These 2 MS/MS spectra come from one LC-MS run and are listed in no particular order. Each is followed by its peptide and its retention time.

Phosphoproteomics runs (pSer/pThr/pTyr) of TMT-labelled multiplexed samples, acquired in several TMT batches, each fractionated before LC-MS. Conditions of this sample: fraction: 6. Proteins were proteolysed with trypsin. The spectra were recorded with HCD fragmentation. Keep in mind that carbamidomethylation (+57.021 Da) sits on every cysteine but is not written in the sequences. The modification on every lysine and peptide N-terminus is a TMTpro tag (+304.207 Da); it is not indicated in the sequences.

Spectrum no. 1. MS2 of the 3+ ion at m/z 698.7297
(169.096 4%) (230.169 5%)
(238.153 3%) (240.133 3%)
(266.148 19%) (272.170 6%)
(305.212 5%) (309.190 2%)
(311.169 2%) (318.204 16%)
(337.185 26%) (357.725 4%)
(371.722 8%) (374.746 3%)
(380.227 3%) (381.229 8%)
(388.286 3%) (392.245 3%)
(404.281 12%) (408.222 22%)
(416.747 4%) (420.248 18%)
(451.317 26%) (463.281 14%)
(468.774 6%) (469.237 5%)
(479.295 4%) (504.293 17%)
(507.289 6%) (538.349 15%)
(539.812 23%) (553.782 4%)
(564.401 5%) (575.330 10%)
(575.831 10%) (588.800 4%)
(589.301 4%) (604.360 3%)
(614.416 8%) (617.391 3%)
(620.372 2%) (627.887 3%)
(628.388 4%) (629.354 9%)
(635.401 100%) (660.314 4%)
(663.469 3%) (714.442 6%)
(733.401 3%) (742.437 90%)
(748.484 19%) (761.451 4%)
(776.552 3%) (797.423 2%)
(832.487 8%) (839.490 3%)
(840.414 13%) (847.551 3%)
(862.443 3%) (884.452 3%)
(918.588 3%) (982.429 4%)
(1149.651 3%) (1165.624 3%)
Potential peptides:
#1 SAPS(ph)LPPAAAVLPSK (0.99)
Annotation: {"y1": 451.32, "y2": 538.35, "y3": 635.40, "y3(2+)": 318.20, "y4": 748.48, "y4(2+)": 374.75, "y5": 847.55, "y6": 918.59, "y10(2+)": 627.89, "b1": 392.25, "b2": 463.28, "b5": 840.41, "y3-H2O": 617.39, "b4-H3PO4": 629.35, "b5-H3PO4": 742.44, "b6-H3PO4": 839.49, "b10-H3PO4": 1149.65, "internal AP": 169.10, "internal PAA": 240.13, "internal PPA": 266.15, "internal PAAA": 311.17, "internal PPAA": 337.19, "internal PPAAA": 408.22, "internal PPAAAV": 507.29, "cleaved tag": 305.21, "y10(2+) 13C": 628.39}
Elution time: 122.9 minutes

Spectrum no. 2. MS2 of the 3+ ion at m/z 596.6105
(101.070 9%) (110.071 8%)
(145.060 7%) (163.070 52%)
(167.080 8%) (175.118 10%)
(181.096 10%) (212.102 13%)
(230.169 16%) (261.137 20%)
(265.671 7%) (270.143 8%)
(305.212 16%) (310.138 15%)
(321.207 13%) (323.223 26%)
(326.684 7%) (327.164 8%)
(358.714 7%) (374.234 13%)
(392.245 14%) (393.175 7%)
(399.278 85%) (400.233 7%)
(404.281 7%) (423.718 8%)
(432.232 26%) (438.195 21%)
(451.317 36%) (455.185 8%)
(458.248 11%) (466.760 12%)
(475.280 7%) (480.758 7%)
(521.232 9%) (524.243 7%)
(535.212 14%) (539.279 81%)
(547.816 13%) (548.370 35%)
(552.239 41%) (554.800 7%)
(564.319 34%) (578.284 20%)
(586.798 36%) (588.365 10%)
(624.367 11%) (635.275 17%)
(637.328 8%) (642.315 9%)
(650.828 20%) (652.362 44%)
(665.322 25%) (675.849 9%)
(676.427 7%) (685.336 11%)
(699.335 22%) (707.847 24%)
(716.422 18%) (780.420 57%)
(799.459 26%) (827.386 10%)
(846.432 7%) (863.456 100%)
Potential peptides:
#1 SM(ox)LQT(ph)PPDQNLSG (0.99)
Annotation: {"y2": 163.07, "y8": 827.39, "b1": 392.25, "b2": 539.28, "b3": 652.36, "b4": 780.42, "y2-H2O": 145.06, "b2-CH4SO": 475.28, "b3-CH4SO": 588.37, "b4-CH4SO": 716.42, "b5-H3PO4": 863.46, "a3": 624.37, "internal PPD": 310.14, "internal PPDQ": 438.20, "internal PDQN": 455.19, "internal PPDQN": 552.24, "internal PPDQNL": 665.32, "Imm-Q": 101.07, "cleaved tag": 305.21}
Elution time: 74.2 minutes